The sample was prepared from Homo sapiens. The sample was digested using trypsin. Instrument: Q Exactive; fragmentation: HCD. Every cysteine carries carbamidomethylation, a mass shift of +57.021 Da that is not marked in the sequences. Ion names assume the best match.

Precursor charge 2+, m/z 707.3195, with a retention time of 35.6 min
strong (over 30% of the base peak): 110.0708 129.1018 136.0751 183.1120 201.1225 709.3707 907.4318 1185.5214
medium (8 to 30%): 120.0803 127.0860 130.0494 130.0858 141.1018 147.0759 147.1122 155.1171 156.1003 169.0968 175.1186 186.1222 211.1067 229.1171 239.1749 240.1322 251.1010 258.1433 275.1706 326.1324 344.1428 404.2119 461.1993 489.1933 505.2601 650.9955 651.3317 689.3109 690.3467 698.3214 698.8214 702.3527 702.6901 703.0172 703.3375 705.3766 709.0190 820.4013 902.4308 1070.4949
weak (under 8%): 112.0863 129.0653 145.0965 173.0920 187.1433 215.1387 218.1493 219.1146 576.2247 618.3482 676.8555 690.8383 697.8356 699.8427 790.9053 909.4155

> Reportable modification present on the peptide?
Modifications to report: none.

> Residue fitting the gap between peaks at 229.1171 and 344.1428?
For a gap of 115.0257, the match is aspartate (D), with residue mass 115.0269.

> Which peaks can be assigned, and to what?
y(1) = 147.0759 | y(2) = 275.1706 | y(3) = 404.2119 | y(4) = 505.2601 | y(5) = 618.3482 | y(6) = 705.3766 | y(7) = 820.4013 | y(8) = 907.4318 | y(9) = 1070.4949 | y(10) = 1185.5214 | b(2) = 229.1171 | b(3) = 344.1428 | y(1)-H2O = 129.0653 | y(1)-NH3 = 130.0494 | y(2)-NH3 = 258.1433 | b(2)-H2O = 211.1067 | b(3)-H2O = 326.1324 | b(4)-H2O = 489.1933 | b(5)-H2O = 576.2247 | a(2) = 201.1225 | int(LT-CO) = 187.1433 | int(LT) = 215.1387 | int(YS) = 251.1010 | immonium Y = 136.0751

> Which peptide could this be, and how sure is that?
EVDYSDSLTEKQ, probability 0.99

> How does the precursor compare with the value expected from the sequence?
m/z (calc) = 707.3226; error = -4.4 ppm.

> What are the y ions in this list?
y1, y2, y3, y4, y5, y6, y7, y8, y9 and y10.

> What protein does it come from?
SWI/SNF-related matrix-associated actin-dependent regulator of chromatin subfamily A member 4 (SMARCA4, P51532), residues 1376 to 1387.